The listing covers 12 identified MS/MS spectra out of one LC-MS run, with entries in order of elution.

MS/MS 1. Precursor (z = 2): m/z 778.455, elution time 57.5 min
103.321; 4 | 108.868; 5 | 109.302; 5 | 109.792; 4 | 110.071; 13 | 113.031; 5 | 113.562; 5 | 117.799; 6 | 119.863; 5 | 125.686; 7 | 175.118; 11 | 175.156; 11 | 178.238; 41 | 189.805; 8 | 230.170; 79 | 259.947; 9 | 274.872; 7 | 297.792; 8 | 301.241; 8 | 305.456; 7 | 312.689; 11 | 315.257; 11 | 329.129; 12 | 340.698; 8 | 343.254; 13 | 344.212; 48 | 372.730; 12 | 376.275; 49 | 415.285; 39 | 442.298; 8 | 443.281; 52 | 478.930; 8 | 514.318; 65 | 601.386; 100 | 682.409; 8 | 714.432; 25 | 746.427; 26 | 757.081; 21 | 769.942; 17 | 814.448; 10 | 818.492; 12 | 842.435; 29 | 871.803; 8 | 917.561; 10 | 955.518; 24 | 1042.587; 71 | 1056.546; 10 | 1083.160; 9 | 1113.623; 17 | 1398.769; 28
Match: (tmt)-NVAPAC(cam)LPQK(tmt)
Reliability: very strong
Elemental formula: C63[13C]8H120N16[15N]2O18S
Intensity explained: 61%
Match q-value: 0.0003
From protein: Coagulation factor X (F10, A0ABI7Y8P5)
Order taken from the database: P4-A5, P8-Q9
Peak assignments: 376.28 (y1), 601.39 (y3), 1042.59 (y7), 1113.62 (y8), 344.21 (b1), 443.28 (b2), 514.32 (b3), 682.41 (b5), 842.44 (b6), 955.52 (b7), 415.29 (a2), 814.45 (a6), 769.94 (precursor-NH3^2+), 329.13 (int(PAC(cam))), 230.17 (tag ion)

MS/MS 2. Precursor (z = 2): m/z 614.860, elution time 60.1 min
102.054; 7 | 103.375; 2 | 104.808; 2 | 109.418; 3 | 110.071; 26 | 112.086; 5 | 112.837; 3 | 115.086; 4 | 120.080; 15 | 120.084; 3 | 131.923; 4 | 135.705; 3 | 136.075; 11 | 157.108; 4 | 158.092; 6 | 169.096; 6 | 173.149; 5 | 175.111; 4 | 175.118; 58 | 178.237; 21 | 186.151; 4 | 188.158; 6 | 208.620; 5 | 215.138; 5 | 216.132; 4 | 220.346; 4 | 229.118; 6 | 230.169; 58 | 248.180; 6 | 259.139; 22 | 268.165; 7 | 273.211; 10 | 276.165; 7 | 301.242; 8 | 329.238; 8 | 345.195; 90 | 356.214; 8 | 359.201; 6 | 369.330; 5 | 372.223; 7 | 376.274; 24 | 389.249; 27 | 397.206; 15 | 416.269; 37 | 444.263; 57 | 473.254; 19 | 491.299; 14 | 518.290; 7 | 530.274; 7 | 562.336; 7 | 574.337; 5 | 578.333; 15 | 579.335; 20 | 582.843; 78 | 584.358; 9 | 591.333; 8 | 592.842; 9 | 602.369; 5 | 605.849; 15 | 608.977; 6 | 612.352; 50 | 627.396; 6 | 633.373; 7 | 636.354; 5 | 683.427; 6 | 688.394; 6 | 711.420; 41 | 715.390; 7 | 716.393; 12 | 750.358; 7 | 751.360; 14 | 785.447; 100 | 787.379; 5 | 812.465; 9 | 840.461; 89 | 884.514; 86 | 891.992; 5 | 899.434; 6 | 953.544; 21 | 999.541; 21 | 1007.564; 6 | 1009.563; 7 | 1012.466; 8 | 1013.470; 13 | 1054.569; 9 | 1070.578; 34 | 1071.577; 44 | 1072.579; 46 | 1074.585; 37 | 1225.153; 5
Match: (tmt)-DVPAVEITR
Reliability: very strong
Elemental formula: C51[13C]4H94N13[15N]O17
Intensity explained: 55%
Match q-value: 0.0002
From protein: Amine oxidase (MAOA, A0ABI7VU70)
Order taken from the database: none
Peak assignments: 175.12 (y1), 276.17 (y2), 389.25 (y3), 518.29 (y4), 688.39 (y6), 785.45 (y7), 884.51 (y8), 345.20 (b1), 444.26 (b2), 612.35 (b4), 711.42 (b5), 840.46 (b6), 953.54 (b7), 157.11 (y1-H2O), 158.09 (y1-NH3), 259.14 (y2-NH3), 372.22 (y3-NH3), 416.27 (a2), 584.36 (a4), 683.43 (a5), 812.47 (a6), 605.85 (precursor-H2O^2+), 169.10 (int(PA)), 215.14 (int(IT)), 229.12 (int(VE)), 268.17 (int(VPA)), 397.21 (int(PAVE)), 102.05 (immonium E), 112.09 (immonium R-NH3), 230.17 (tag ion)

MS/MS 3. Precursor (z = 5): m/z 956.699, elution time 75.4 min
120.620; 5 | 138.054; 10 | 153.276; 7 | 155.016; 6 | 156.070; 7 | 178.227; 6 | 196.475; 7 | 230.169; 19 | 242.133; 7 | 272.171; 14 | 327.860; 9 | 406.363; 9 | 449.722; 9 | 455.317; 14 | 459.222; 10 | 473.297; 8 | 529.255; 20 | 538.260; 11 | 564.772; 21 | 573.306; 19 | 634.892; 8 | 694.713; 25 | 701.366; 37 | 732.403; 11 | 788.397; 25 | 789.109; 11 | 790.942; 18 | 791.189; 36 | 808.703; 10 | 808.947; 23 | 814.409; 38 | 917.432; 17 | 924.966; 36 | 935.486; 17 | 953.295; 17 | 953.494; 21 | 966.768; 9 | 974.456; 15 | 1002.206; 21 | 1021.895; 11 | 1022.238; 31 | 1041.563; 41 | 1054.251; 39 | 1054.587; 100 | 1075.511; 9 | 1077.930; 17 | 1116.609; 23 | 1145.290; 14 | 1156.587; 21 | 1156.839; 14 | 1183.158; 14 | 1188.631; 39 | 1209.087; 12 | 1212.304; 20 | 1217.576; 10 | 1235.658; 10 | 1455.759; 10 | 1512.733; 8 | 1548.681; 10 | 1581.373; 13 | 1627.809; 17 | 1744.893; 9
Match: (tmt)-DEVQSEGTAAESDAPPK(tmt)EDGLLPK(tmt)PPSSGGEEEEK(tmt)PR
Reliability: strong
Elemental formula: C193[13C]16H336N48[15N]4O74
Intensity explained: 56%
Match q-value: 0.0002
From protein: DBC1/CARP1 catalytically inactive NUDIX hydrolase domain-containing protein (CCAR2, A0ABI8A8M2)
Order taken from the database: D1-V3, E11-D13, P16-D19, G20-L21, P23-K24, P25-G30, E31-K35, P36-R37
Peak assignments: 272.17 (y2), 1627.81 (y13), 814.41 (y13^2+), 1041.56 (y15^2+), 694.71 (y15^3+), 732.40 (y16^3+), 1183.16 (y18^2+), 789.11 (y18^3+), 1021.90 (y22^3+), 1054.25 (y23^3+), 1077.93 (y24^3+), 1235.66 (y29^3+), 573.31 (b3), 701.37 (b4), 788.40 (b5), 917.43 (b6), 974.46 (b7), 1075.51 (b8), 1217.58 (b10), 1548.68 (b13), 1212.30 (b30^3+), 1512.73 (y12-H2O), 953.30 (precursor-NH3^5+), 455.32 (int(PK(tmt))), 230.17 (tag ion), 953.49 (precursor-NH3^5+ isotope), 1022.24 (y22^3+ isotope), 1054.59 (y23^3+ isotope)

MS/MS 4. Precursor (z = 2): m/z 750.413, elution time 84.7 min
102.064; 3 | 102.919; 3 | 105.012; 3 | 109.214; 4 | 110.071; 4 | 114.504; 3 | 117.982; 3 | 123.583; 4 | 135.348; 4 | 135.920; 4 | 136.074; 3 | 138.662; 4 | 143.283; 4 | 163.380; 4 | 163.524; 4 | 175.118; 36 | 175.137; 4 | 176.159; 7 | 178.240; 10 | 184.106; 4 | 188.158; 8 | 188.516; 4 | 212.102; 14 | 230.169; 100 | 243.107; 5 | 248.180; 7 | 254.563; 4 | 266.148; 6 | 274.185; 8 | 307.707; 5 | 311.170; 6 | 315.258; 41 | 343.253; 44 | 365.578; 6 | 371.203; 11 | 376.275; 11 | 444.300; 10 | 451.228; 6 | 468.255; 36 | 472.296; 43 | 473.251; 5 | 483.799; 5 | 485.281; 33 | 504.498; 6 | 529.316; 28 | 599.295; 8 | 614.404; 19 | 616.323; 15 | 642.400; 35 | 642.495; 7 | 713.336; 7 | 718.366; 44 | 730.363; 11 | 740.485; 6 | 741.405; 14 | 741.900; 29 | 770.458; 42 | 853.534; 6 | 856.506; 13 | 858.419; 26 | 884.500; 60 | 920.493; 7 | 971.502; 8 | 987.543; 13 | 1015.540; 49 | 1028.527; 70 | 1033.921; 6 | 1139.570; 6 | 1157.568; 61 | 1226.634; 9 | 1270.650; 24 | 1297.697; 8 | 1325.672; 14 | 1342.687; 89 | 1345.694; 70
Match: (tmt)-IEGIQNMPNVR
Reliability: very strong
Elemental formula: C61[13C]4H111N18[15N]O19S
Intensity explained: 68%
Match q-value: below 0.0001
From protein: Sarcosine dehydrogenase (SARDH, A0ABI7VTS0)
Order taken from the database: P8-N9
Peak assignments: 175.12 (y1), 274.19 (y2), 485.28 (y4), 616.32 (y5), 730.36 (y6), 858.42 (y7), 971.50 (y8), 1028.53 (y9), 1157.57 (y10), 343.25 (b1), 472.30 (b2), 529.32 (b3), 642.40 (b4), 770.46 (b5), 884.50 (b6), 1015.54 (b7), 1226.63 (b9), 371.20 (y3-NH3), 468.26 (y4-NH3), 599.30 (y5-NH3), 713.34 (y6-NH3), 315.26 (a1), 444.30 (a2), 614.40 (a4), 856.51 (a6), 987.54 (a7), 741.41 (precursor-H2O^2+), 741.90 (precursor-NH3^2+), 184.11 (int(PN-CO)), 212.10 (int(PN)), 243.11 (int(QN)), 311.17 (int(PNV)), 230.17 (tag ion)

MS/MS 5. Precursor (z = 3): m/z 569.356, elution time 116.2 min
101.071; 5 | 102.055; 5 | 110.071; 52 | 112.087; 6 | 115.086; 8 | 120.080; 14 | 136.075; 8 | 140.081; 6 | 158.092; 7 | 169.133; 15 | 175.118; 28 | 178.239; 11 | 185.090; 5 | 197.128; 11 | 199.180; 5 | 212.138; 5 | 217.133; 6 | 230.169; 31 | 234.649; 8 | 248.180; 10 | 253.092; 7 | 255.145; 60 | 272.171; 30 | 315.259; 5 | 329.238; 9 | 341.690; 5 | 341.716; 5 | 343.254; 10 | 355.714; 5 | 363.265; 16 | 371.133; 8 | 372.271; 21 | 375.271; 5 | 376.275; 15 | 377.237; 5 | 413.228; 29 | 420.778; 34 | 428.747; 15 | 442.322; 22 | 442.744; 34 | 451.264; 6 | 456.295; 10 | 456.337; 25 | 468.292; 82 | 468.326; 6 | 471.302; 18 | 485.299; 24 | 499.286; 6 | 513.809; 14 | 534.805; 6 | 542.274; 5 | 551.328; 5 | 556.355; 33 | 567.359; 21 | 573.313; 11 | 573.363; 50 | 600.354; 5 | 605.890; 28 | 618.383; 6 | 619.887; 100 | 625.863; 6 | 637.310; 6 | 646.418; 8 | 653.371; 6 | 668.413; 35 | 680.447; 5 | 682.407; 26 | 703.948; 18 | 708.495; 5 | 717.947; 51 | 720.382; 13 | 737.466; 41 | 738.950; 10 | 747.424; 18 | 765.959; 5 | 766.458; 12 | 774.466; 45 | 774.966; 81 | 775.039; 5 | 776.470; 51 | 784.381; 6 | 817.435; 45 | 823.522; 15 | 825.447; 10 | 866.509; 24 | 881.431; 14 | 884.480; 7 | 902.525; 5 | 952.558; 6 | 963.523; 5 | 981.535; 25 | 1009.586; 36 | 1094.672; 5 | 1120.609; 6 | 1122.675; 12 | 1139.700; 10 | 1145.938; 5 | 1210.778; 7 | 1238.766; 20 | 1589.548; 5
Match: (tmt)-LLIRDEGLVPVPR
Reliability: very strong
Elemental formula: C75[13C]4H137N20[15N]O20
Intensity explained: 49%
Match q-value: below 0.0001
From protein: CAF17 C-terminal domain-containing protein (IBA57, A0ABI7ZZ04)
Order taken from the database: I3-R4
Peak assignments: 175.12 (y1), 272.17 (y2), 468.29 (y4), 234.65 (y4^2+), 567.36 (y5), 680.45 (y6), 737.47 (y7), 866.51 (y8), 981.54 (y9), 625.86 (y11^2+), 682.41 (y12^2+), 343.25 (b1), 456.34 (b2), 363.27 (b4^2+), 420.78 (b5^2+), 485.30 (b6^2+), 513.81 (b7^2+), 1139.70 (b8), 1238.77 (b9), 619.89 (b9^2+), 668.41 (b10^2+), 717.95 (b11^2+), 158.09 (y1-NH3), 255.15 (y2-NH3), 451.26 (y4-NH3), 963.52 (y9-H2O), 1120.61 (y10-NH3), 708.50 (b4-NH3), 823.52 (b5-NH3), 952.56 (b6-NH3), 1009.59 (b7-NH3), 1122.68 (b8-NH3), 315.26 (a1), 1210.78 (a9), 169.13 (int(VP-CO)), 197.13 (int(VP)), 102.06 (immonium E), 112.09 (immonium R-NH3), 230.17 (tag ion)

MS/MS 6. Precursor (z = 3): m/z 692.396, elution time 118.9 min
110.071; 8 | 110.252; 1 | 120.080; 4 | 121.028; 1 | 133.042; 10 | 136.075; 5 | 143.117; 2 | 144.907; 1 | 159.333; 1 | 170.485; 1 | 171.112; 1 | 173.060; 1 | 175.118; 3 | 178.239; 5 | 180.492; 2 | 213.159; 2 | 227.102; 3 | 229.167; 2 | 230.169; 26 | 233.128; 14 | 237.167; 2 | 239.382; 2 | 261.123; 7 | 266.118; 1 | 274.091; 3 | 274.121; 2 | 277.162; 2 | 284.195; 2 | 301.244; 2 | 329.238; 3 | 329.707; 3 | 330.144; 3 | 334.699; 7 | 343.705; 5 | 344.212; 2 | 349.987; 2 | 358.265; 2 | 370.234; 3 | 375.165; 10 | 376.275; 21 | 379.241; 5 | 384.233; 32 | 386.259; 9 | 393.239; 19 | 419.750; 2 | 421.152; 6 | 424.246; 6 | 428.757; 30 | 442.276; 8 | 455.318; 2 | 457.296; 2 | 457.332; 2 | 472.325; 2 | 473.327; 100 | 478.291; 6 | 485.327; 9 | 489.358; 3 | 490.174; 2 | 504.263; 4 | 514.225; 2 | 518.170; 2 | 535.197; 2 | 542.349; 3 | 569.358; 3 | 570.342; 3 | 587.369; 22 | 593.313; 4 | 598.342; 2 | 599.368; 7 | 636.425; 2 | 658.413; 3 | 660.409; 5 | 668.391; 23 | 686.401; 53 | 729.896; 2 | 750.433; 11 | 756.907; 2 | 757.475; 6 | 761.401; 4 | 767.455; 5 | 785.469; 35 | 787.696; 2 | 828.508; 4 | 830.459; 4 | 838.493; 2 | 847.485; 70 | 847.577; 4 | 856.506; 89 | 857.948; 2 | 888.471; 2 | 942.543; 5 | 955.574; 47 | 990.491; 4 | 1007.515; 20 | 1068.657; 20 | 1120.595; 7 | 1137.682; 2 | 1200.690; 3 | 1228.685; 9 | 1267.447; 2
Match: (tmt)-GVVGGSVAVLC(cam)PYNPK(tmt)
Reliability: very strong
Elemental formula: C88[13C]8H157N21[15N]2O25S
Intensity explained: 75%
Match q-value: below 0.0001
From protein: Polymeric immunoglobulin receptor (PIGR, A0ABI7W8F2)
Order taken from the database: G1-V2
Peak assignments: 376.28 (y1), 473.33 (y2), 237.17 (y2^2+), 587.37 (y3), 750.43 (y4), 847.49 (y5), 424.25 (y5^2+), 1007.52 (y6), 504.26 (y6^2+), 1120.60 (y7), 386.26 (b2), 485.33 (b3), 542.35 (b4), 599.37 (b5), 686.40 (b6), 785.47 (b7), 856.51 (b8), 955.57 (b9), 1068.66 (b10), 1228.69 (b11), 455.32 (y2-H2O), 569.36 (y3-H2O), 570.34 (y3-NH3), 830.46 (y5-NH3), 990.49 (y6-NH3), 729.90 (y11-H2O^2+), 668.39 (b6-H2O), 767.46 (b7-H2O), 838.49 (b8-H2O), 358.27 (a2), 457.33 (a3), 757.48 (a7), 828.51 (a8), 1200.69 (a11), 143.12 (int(VA-CO)), 171.11 (int(VA)), 213.16 (int(VL)), 233.13 (int(PY-CO)), 261.12 (int(PY)), 274.12 (int(LC(cam))), 284.20 (int(AVL)), 375.17 (int(PYN)), 421.15 (int(C(cam)PY)), 535.20 (int(C(cam)PYN)), 133.04 (immonium C(cam)), 136.08 (immonium Y), 230.17 (tag ion)

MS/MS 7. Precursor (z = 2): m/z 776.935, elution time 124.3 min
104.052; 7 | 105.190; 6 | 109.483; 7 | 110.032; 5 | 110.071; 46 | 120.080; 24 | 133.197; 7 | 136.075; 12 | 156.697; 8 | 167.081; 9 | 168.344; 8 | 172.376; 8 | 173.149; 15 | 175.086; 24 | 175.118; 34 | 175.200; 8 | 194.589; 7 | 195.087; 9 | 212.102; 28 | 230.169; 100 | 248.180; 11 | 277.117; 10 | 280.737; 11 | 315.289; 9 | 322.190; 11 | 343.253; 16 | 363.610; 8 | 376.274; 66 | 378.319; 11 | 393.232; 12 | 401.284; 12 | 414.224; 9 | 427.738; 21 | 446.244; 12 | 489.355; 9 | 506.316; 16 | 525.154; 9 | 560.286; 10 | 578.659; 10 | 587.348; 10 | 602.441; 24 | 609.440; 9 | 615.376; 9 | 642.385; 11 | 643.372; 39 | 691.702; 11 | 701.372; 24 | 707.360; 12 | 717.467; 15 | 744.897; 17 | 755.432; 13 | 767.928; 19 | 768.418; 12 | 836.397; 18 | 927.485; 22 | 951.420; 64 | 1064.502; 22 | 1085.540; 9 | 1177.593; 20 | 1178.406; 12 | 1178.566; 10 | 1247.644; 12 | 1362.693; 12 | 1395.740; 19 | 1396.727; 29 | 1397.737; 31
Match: (tmt)-SENFEDLLK(tmt)
Reliability: very strong
Elemental formula: C64[13C]8H115N13[15N]2O22
Intensity explained: 37%
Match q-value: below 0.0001
From protein: Cytosolic fatty-acid binding proteins domain-containing protein (A0ABI7X0P1)
Order taken from the database: S1-E2
Peak assignments: 376.27 (y1), 489.36 (y2), 602.44 (y3), 717.47 (y4), 446.24 (b2), 560.29 (b3), 707.36 (b4), 836.40 (b5), 951.42 (b6), 1064.50 (b7), 1177.59 (b8), 767.93 (precursor-H2O^2+), 768.42 (precursor-NH3^2+), 120.08 (immonium F), 230.17 (tag ion)

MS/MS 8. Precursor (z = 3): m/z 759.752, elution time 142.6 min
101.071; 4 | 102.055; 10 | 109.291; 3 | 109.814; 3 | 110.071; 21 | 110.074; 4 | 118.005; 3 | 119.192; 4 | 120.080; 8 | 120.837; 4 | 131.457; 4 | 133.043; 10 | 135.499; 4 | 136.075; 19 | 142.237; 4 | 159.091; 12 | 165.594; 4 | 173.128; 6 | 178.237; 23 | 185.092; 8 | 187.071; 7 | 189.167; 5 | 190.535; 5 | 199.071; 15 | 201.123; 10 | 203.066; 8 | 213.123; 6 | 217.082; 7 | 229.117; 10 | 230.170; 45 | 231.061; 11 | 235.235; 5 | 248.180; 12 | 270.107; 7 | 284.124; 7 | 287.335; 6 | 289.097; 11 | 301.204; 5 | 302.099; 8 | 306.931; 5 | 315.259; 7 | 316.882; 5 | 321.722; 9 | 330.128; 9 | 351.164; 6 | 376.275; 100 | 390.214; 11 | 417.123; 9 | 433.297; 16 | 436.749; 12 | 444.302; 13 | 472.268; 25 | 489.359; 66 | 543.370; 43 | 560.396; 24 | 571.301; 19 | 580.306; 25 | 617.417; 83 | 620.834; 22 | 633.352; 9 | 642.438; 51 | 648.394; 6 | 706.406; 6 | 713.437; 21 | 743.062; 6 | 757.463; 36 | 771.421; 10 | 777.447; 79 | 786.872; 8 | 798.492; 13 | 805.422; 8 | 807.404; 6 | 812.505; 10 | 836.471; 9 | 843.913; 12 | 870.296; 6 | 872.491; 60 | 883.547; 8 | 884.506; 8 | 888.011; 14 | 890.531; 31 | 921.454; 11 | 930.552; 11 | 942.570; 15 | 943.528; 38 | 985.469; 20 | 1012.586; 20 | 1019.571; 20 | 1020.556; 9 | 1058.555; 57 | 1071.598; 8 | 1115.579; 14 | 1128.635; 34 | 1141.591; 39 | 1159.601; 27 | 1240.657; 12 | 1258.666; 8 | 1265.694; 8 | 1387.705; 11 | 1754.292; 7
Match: (tmt)-ITVVDDADTVELC(cam)GALK(tmt)
Reliability: very strong
Elemental formula: C93[13C]8H171N21[15N]2O33S
Intensity explained: 60%
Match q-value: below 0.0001
From protein: Glycerol-3-phosphate dehydrogenase [NAD(+)] (GPD1L, A0ABI7WYZ4)
Order taken from the database: I1-T2
Peak assignments: 376.28 (y1), 489.36 (y2), 560.40 (y3), 617.42 (y4), 777.45 (y5), 890.53 (y6), 1019.57 (y7), 444.30 (b2), 543.37 (b3), 642.44 (b4), 757.46 (b5), 872.49 (b6), 943.53 (b7), 1058.56 (b8), 1159.60 (b9), 1258.67 (b10), 1387.71 (b11), 1141.59 (b9-H2O), 1240.66 (b10-H2O), 315.26 (a1), 173.13 (int(TV-CO)), 187.07 (int(DA)), 199.07 (int(DT-H2O)), 201.12 (int(TV)), 203.07 (int(DD-CO)), 217.08 (int(DT)), 229.12 (int(VE)), 231.06 (int(DD)), 289.10 (int(C(cam)GA)), 302.10 (int(DDA)), 330.13 (int(VDD)), 417.12 (int(DDAD)), 102.06 (immonium E), 133.04 (immonium C(cam)), 230.17 (tag ion)
Likely interfering peptide: (tmt)-ALLADVAEHGEGLGVLSAAVR [z=3] - 713.44 (b5), 812.51 (b6), 883.55 (b7), 942.57 (y10), 1012.59 (b8), 1128.64 (y12), 1265.69 (y13)

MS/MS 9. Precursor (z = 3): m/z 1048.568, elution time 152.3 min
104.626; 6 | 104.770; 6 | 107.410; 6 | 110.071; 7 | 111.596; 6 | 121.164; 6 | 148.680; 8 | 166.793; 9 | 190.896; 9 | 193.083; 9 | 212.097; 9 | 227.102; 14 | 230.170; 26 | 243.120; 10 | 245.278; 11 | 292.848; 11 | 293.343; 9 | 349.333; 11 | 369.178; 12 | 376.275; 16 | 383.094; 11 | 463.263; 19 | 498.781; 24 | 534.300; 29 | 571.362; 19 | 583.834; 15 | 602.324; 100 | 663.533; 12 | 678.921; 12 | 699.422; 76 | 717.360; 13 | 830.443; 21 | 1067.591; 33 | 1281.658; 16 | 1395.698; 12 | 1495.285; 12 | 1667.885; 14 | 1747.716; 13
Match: (tmt)-DLLQPEAAVALLEAQAGTGHVIDPATSAR
Reliability: strong
Elemental formula: C134[13C]4H228N37[15N]O45
Intensity explained: 52%
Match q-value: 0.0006
From protein: Plectin (PYGM, A0ABI7VTX6)
Order taken from the database: D1-L3, P5-A8, V9-A16, G17-V21, P24-R29
Peak assignments: 602.32 (y6), 717.36 (y7), 830.44 (y8), 1281.66 (y13), 571.36 (b3), 699.42 (b4), 1067.59 (b8), 227.10 (int(PE)), 369.18 (int(PEAA)), 110.07 (immonium H), 230.17 (tag ion)

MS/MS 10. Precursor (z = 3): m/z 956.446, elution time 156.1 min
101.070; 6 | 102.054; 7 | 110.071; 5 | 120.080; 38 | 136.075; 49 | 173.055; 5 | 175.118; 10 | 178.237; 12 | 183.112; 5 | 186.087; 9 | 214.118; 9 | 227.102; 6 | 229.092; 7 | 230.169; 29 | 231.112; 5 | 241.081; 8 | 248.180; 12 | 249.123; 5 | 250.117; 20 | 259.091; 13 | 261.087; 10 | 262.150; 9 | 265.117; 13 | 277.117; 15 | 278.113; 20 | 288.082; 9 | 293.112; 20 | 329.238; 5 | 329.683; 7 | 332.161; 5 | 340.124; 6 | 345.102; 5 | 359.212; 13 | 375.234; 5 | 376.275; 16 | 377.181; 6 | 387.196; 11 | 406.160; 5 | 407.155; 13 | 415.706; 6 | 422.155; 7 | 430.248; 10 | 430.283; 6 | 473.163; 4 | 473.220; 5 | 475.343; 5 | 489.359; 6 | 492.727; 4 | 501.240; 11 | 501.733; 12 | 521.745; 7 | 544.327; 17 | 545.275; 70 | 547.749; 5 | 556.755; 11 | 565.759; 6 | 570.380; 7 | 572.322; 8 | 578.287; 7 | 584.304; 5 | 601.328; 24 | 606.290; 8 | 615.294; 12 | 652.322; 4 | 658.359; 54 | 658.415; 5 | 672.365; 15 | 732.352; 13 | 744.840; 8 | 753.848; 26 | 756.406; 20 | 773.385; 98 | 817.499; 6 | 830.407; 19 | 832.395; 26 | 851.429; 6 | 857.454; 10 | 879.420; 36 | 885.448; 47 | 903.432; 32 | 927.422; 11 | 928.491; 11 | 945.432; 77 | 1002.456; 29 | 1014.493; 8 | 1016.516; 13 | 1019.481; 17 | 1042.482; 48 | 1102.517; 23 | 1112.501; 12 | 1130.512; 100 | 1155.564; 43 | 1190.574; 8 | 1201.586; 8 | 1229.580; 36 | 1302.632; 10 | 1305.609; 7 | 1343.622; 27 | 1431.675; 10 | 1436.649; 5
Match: (tmt)-VQDC(cam)FYLFEMDSSLAC(cam)APEISR
Reliability: very strong
Elemental formula: C122[13C]4H192N29[15N]O40S3
Intensity explained: 30%
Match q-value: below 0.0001
From protein: MRH domain-containing protein (M6PR, A0ABI7ZR65)
Order taken from the database: Q2-D3, P18-E19
Peak assignments: 175.12 (y1), 262.15 (y2), 375.23 (y3), 601.33 (y5), 672.37 (y6), 832.40 (y7), 903.43 (y8), 1016.52 (y9), 1190.57 (y11), 1305.61 (y12), 1436.65 (y13), 329.24 (b1), 572.32 (b3), 732.35 (b4), 879.42 (b5), 1042.48 (b6), 1155.56 (b7), 1302.63 (b8), 1431.68 (b9), 584.30 (y5-NH3), 544.33 (a3), 851.43 (a5), 1014.49 (a6), 101.07 (immonium Q), 102.05 (immonium E), 120.08 (immonium F), 136.08 (immonium Y), 230.17 (tag ion)

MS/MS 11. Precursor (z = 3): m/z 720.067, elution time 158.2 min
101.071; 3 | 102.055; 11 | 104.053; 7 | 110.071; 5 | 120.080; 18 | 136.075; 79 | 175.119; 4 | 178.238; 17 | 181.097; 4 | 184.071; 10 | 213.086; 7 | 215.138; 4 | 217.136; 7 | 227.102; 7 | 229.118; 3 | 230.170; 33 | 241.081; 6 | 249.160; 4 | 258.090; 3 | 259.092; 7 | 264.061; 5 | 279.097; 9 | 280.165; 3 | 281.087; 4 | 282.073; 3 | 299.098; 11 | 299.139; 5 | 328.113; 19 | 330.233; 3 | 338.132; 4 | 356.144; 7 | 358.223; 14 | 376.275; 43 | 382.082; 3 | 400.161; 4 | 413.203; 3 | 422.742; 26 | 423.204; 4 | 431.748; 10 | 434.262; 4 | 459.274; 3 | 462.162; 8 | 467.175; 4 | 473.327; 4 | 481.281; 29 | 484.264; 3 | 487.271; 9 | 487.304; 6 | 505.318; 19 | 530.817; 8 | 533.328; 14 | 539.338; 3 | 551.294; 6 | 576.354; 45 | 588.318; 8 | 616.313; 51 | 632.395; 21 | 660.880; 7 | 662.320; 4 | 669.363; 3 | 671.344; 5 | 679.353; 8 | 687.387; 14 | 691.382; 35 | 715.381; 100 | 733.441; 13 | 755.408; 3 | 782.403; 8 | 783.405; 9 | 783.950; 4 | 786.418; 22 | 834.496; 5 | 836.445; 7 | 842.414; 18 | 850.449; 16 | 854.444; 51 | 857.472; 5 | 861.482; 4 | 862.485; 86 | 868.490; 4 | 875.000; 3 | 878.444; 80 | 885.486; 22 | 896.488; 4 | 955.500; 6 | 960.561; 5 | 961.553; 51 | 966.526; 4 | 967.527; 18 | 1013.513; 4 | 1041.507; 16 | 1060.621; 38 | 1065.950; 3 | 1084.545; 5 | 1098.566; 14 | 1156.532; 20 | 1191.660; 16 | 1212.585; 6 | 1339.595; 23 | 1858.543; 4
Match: (tmt)-FGVVTEVVMIYDAEK(tmt)
Reliability: very strong
Elemental formula: C94[13C]8H162N18[15N]2O28S
Intensity explained: 45%
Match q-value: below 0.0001
From protein: RRM domain-containing protein (DAZAP1, A0ABI8A1P6)
Order taken from the database: F1-G2
Peak assignments: 376.28 (y1), 505.32 (y2), 576.35 (y3), 691.38 (y4), 854.44 (y5), 967.53 (y6), 484.26 (y6^2+), 1098.57 (y7), 434.26 (b2), 533.33 (b3), 632.40 (b4), 733.44 (b5), 862.49 (b6), 961.55 (b7), 1060.62 (b8), 1191.66 (b9), 487.30 (y2-H2O), 280.17 (y3-NH3^2+), 834.50 (a6), 229.12 (int(EV)), 279.10 (int(YD)), 102.06 (immonium E), 104.05 (immonium M), 120.08 (immonium F), 136.08 (immonium Y), 230.17 (tag ion)

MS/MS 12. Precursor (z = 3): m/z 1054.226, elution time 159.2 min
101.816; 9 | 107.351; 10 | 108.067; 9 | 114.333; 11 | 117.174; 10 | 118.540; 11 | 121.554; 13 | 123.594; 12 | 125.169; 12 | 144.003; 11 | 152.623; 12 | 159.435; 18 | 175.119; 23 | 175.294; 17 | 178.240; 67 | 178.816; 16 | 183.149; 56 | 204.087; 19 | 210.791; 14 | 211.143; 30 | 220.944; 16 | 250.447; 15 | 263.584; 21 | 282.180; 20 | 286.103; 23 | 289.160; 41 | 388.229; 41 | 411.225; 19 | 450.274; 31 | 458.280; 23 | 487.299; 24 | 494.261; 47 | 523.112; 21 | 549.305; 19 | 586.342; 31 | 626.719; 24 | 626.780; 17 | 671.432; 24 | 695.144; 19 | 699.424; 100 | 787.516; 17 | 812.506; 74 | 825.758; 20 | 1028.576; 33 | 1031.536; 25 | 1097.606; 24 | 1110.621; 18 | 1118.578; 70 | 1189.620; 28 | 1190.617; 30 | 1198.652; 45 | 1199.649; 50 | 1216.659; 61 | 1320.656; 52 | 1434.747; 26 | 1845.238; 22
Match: (tmt)-IDGAIISESTPIAETIMASSNETLVVNR
Reliability: very strong
Elemental formula: C132[13C]4H231N34[15N]O48S
Intensity explained: 60%
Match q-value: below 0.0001
From protein: Thymopoietin (TMPO, A0ABI7Z6B9)
Order taken from the database: I1-D2, G3-A4, S7-E8, S9-T10, P11-I16, S20-L24
Peak assignments: 175.12 (y1), 289.16 (y2), 388.23 (y3), 487.30 (y4), 1031.54 (y9), 1118.58 (y10), 1189.62 (y11), 1320.66 (y12), 458.28 (b2), 586.34 (b4), 699.42 (b5), 812.51 (b6), 1028.58 (b8), 1216.66 (b10), 1097.61 (b9-H2O), 1198.65 (b10-H2O), 671.43 (a5), 183.15 (int(PI-CO)), 211.14 (int(PI)), 282.18 (int(PIA)), 411.23 (int(PIAE)), 1190.62 (y11 isotope), 1199.65 (b10-H2O isotope)

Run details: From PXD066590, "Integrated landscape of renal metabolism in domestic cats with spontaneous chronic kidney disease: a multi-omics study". Sampled organism(s): Felis catus. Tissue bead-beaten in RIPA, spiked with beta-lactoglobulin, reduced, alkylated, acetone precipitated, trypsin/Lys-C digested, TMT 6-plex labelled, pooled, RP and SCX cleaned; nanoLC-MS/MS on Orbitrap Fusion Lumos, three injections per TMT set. The protease used was trypsin. Source instrument: Orbitrap Fusion Lumos.